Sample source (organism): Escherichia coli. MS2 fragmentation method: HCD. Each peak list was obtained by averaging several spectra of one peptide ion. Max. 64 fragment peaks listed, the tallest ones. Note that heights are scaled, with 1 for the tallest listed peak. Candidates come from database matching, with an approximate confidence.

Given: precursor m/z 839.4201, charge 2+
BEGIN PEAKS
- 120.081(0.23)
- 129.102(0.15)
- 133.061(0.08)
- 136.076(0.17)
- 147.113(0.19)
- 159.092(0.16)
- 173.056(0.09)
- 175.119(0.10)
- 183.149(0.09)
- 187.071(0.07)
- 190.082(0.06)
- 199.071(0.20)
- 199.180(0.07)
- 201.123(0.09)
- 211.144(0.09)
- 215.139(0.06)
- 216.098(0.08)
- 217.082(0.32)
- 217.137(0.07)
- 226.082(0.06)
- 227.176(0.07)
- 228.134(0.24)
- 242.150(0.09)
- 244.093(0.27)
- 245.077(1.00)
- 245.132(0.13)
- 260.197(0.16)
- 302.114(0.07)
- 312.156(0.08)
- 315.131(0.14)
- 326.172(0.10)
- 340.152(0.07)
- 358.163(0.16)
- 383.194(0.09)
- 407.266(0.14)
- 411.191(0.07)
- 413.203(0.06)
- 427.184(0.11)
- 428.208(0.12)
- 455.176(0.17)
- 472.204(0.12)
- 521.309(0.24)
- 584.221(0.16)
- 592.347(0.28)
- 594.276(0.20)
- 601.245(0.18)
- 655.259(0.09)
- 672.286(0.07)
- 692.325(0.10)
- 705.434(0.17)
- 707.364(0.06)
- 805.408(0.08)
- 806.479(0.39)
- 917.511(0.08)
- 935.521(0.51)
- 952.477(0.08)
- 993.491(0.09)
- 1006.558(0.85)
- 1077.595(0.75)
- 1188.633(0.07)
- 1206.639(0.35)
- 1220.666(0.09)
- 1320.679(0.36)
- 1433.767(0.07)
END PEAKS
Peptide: N[Deamidated]ELNEAAETLANFLK (confidence 0.99)
Molecular formula: C73H116N18O27 | Calculated monoisotopic mass: 1676.8257 Da | Explained intensity: 74% | Cleavages seen: 13 of 14 | Protein match: Phosphoheptose isomerase (gmhA, P63224) | Order not fixed by the main ion series: N1-E2
Assignments:
immonium F: 120.08
y1-H2O: 129.10
y1: 147.11
internal TL: 215.14
internal NE-CO: 216.10
a2: 217.08
internal NE-H2O: 226.08
internal LN: 228.13
internal NE: 244.09
b2: 245.08
y2: 260.20
internal NEA: 315.13
b3-H2O: 340.15
b3: 358.16
y3: 407.27
internal LNEA: 428.21
b4-NH3: 455.18
b4: 472.20
y4: 521.31
b5-NH3: 584.22
y5: 592.35
b5: 601.25
b6-NH3: 655.26
b6: 672.29
y6: 705.43
y7: 806.48
y8-H2O: 917.51
y8: 935.52
y9: 1006.56
y10: 1077.60
y11-H2O: 1188.63
y11: 1206.64
y12: 1320.68
y13: 1433.77